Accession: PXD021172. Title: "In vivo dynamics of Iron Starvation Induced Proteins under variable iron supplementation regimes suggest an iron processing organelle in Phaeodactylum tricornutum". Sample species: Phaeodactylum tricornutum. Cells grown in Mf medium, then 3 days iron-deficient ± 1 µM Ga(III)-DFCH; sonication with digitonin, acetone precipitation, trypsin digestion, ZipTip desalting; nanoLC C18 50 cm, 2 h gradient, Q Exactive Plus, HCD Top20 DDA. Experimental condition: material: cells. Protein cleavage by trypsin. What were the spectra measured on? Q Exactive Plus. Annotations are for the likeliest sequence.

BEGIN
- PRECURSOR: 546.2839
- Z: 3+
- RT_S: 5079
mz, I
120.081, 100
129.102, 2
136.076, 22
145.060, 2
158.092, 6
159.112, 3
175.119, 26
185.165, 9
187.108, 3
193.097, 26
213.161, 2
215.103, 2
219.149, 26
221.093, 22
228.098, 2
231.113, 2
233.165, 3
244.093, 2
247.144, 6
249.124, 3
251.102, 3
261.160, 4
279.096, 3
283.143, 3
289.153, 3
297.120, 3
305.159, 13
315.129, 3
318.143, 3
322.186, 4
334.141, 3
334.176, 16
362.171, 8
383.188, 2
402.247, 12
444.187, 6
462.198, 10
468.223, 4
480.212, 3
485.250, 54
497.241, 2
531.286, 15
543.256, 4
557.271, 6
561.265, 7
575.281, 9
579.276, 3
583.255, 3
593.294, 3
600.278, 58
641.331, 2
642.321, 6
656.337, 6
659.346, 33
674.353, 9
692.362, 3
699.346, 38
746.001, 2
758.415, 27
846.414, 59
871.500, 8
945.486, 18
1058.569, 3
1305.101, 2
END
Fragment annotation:
imm. F: 120.081
imm. Y: 136.076
int(SG): 145.060
y1-NH3+: 158.092
a2+: 159.112
y1+: 175.119
int(LV-CO): 185.165
b2+: 187.108
int(LV): 213.161
int(VD): 215.103
int(VF-CO): 219.149
int(TF-H2O): 231.113
int(FL-CO): 233.165
int(VF): 247.144
int(TF): 249.124
int(DY-CO): 251.102
int(FL): 261.160
int(DY): 279.096
y2-NH3+: 305.159
y2+: 322.186
int(FVD): 362.171
y3-NH3+: 468.223
y3+: 485.250
b6-H2O+: 561.265
b6+: 579.276
y4-NH3+: 583.255
y4+: 600.278
b7-H2O+: 674.353
b7+: 692.362
y5+: 699.346
y6+: 846.414
y7+: 945.486
y8+: 1058.569
Ranking:
  VSGSTFLVFVDYFR (confidence 99%)
Modifications: none
Chemical formula: C79H113N17O21
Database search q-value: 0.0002
Neutral mass: 1635.830 Da